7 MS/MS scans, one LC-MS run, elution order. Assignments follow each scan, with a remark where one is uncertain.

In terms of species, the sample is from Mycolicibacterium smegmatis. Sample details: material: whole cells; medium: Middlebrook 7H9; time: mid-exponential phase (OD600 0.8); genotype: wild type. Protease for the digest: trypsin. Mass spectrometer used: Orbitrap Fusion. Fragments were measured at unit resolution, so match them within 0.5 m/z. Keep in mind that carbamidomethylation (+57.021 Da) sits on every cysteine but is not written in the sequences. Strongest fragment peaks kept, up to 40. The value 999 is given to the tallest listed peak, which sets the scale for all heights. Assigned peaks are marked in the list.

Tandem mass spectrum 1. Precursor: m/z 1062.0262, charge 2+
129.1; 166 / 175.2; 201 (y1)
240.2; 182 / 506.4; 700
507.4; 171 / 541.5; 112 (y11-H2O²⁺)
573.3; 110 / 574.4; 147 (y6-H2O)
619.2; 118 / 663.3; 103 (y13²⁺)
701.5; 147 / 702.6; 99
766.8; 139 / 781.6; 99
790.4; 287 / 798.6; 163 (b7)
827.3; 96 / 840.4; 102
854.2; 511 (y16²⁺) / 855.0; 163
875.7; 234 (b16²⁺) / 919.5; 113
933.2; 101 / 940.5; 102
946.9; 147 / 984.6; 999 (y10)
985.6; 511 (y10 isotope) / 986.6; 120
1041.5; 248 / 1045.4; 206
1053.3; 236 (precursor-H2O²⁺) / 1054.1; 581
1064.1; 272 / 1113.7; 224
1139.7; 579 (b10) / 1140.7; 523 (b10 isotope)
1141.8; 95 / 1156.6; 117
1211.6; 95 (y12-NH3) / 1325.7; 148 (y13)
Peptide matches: {"GMVEKPRPEDAPSHFAAAGR": 0.90}
Theoretical neutral mass: 2122.0378 Da
Neutral mass: 2122.038 Da

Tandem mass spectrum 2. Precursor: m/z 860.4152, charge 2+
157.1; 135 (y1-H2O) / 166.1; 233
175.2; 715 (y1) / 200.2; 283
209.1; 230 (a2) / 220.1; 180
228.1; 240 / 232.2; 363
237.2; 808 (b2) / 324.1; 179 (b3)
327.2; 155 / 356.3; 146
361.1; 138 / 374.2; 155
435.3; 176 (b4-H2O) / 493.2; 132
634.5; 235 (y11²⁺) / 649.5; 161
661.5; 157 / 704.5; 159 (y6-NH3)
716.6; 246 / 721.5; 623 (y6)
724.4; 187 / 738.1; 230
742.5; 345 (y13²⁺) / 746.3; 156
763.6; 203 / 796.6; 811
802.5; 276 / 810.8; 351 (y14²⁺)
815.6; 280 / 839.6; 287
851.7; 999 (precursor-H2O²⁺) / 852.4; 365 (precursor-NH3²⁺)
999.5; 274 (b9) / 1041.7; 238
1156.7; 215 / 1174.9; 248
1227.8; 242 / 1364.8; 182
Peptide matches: {"VHSECLTGDVFGSRR": 0.90}
Theoretical neutral mass: 1718.8159 Da
Neutral mass: 1718.816 Da

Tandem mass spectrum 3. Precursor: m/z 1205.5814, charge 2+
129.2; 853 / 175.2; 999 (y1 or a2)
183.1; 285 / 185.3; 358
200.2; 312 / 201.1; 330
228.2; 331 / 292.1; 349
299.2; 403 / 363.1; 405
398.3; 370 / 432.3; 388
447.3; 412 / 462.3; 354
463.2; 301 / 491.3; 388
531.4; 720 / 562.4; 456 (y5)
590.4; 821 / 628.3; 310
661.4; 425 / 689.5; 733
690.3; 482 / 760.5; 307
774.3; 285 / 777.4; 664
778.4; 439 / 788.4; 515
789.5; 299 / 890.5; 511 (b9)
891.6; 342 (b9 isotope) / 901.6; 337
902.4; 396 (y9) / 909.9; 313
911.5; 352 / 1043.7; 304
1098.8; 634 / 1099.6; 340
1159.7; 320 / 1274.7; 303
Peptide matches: {"TTLDDAVSSIESGMTIGIGGWGSR": 0.60, "other": 0.40}
Neutral mass: 2409.148 Da

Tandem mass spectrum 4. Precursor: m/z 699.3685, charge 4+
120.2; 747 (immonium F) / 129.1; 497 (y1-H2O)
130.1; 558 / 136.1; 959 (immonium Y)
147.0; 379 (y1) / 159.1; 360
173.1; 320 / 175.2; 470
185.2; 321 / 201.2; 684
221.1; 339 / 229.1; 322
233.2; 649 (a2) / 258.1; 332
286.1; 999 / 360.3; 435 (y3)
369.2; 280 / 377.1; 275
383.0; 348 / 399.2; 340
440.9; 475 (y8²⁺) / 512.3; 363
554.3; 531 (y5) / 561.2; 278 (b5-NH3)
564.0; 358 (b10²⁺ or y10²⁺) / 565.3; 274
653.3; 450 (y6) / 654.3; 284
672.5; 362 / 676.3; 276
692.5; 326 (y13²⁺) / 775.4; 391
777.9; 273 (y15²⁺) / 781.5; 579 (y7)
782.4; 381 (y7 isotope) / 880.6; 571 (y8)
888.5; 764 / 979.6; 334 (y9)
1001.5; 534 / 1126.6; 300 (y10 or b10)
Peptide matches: {"IFDDSGKSYIDGLSGLFVVQVGHGRK": 0.90}
Theoretical neutral mass: 2793.4450 Da
Neutral mass: 2793.445 Da

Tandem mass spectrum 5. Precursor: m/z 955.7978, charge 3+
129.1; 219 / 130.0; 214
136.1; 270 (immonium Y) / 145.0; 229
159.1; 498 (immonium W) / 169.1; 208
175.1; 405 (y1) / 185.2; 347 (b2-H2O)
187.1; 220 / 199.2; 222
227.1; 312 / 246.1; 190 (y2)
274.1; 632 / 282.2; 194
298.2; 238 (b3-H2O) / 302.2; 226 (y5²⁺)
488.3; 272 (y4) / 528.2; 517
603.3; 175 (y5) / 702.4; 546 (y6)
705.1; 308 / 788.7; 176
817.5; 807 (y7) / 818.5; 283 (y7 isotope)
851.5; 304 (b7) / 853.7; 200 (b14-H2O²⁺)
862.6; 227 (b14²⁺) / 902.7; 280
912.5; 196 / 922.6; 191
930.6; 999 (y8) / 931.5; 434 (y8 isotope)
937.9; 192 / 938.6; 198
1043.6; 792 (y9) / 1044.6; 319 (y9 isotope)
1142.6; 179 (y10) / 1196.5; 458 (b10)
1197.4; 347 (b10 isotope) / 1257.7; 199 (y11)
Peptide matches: {"TTLESYRTDEPEWDVIIDVDELAR": 0.99}
Theoretical neutral mass: 2864.3716 Da
Neutral mass: 2864.372 Da

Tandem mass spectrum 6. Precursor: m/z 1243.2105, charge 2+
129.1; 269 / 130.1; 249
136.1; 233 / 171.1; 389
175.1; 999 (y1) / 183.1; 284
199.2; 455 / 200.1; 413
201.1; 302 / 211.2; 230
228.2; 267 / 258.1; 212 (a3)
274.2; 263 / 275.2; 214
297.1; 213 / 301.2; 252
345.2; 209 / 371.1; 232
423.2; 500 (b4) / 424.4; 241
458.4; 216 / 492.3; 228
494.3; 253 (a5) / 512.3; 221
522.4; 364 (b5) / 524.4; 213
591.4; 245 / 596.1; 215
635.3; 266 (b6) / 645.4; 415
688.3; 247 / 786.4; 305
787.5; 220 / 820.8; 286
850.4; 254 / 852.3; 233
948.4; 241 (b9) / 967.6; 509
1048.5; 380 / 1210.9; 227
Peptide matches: {"DGLHVLGQKPTGAGELDLVLAILR": 0.90}
Theoretical neutral mass: 2484.4064 Da
Neutral mass: 2484.406 Da

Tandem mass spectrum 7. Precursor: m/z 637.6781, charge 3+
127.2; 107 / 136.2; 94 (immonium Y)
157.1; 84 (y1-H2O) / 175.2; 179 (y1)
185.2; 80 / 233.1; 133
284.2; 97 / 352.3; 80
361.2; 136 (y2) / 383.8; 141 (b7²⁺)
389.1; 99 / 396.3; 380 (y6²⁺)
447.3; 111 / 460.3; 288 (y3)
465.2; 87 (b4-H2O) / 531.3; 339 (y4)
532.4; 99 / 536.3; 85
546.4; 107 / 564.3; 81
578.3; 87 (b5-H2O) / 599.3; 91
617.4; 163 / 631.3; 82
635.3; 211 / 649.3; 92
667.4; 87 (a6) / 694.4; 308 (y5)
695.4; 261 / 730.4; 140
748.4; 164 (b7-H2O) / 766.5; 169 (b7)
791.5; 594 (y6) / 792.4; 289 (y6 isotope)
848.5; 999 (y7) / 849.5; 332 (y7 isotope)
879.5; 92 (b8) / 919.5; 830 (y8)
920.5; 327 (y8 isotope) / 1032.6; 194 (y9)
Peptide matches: {"MSTYLVALIAGPYAVWR": 0.99}
Theoretical neutral mass: 1910.0124 Da
Neutral mass: 1910.012 Da